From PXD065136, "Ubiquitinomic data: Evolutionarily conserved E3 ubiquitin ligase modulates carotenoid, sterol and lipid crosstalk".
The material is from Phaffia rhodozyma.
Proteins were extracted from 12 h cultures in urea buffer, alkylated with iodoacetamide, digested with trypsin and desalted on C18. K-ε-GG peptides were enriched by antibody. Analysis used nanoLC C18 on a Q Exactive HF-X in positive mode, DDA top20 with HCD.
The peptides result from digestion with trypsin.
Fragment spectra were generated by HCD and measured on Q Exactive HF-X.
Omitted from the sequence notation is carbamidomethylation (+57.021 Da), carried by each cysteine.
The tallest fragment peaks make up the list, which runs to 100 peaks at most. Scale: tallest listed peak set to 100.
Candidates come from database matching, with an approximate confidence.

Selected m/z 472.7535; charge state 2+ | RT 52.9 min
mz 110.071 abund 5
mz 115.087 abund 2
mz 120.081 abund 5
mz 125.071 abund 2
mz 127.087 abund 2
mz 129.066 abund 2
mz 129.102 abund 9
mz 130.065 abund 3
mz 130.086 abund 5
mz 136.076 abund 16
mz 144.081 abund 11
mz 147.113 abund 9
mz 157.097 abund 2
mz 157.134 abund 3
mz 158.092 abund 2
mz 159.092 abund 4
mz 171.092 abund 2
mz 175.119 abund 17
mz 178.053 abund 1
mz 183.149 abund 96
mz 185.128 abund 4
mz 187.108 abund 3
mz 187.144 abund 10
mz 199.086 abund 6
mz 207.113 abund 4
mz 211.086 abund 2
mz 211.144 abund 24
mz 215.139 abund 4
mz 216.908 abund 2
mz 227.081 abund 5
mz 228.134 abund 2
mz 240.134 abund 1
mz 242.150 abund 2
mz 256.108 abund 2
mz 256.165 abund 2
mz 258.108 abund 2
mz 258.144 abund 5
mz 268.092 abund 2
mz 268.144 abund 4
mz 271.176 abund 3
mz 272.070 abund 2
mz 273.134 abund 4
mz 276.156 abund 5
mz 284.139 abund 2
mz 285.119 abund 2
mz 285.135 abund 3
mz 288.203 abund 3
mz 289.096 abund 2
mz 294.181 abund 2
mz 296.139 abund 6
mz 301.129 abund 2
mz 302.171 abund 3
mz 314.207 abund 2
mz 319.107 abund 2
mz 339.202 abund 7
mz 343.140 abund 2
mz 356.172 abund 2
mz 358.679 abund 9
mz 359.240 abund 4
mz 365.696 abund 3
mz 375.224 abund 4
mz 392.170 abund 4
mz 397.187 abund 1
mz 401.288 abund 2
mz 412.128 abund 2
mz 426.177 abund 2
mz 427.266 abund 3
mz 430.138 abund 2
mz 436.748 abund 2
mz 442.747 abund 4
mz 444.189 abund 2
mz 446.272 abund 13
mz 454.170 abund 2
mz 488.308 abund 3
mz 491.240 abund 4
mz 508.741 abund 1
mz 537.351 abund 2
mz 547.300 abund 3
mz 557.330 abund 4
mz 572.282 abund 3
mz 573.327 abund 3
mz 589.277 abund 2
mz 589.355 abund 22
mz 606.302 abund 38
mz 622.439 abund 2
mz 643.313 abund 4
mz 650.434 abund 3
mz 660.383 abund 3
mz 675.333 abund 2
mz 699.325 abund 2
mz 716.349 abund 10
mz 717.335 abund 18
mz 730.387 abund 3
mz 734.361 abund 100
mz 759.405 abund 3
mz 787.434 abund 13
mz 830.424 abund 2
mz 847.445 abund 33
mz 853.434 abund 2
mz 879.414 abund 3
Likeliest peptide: PIQCSALR (99%)
Molecular formula: C39H69N13O12S; Intensity explained: 58%; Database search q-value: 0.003; Organism: Phaffia rhodozyma
Interpreted peaks:
internal AL-CO	157.13
y1-NH3	158.09
y1	175.12
a2	183.15
internal AL	185.13
b2	211.14
internal IQ	242.15
y2-NH3	271.18
y2	288.20
internal QC	289.10
internal CSA	319.11
b3	339.20
y6-H2O++	358.68
y3	359.24
y4	446.27
y5-NH3	589.28
y5	606.30
y6-H2O	716.35
y6-NH3	717.34
y6	734.36
y7-NH3	830.42
y7	847.45